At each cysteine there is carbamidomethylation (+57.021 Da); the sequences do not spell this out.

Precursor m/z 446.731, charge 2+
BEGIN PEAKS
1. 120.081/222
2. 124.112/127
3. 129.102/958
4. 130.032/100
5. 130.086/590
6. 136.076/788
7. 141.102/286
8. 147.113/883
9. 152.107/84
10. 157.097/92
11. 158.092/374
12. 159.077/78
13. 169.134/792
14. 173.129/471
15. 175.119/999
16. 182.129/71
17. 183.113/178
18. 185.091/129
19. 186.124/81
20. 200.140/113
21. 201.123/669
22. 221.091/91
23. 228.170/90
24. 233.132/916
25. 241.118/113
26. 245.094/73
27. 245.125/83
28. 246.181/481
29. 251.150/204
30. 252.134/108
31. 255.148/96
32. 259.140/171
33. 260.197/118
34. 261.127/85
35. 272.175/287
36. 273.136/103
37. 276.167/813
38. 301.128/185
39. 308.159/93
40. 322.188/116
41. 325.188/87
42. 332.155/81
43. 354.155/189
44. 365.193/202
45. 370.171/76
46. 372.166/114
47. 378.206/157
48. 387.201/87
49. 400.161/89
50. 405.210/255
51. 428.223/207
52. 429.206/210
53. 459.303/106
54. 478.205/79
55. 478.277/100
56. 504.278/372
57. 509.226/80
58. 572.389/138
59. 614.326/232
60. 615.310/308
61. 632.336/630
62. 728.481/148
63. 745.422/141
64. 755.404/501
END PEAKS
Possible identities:
- M(+15.99)IQVETR (0.99)
Modified residues: oxidation on M1
Elemental formula: C36H65N11O13S
Intensity explained: 33%
Bonds covered: 6 of 6
Protein: Large ribosomal subunit protein uL14 (rplN, Q73PM2)
Precursor neutral mass: 891.447 Da
Order not fixed by the main ion series: none
Annotated peaks: 158.092 (y1-17); 175.119 (y1); 233.132 (a2); 259.140 (y2-17); 261.127 (b2); 276.167 (y2); 308.159 (y5-17(2+)); 325.188 (b3-64); 387.201 (y3-18); 405.210 (y3); 504.278 (y4); 614.326 (y5-18); 615.310 (y5-17); 632.336 (y5); 745.422 (y6)

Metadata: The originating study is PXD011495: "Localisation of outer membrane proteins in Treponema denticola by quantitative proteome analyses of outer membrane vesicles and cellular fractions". The sample originates from Treponema denticola ATCC 35405. Enzyme used for proteolysis: trypsin. Instrument: Q Exactive.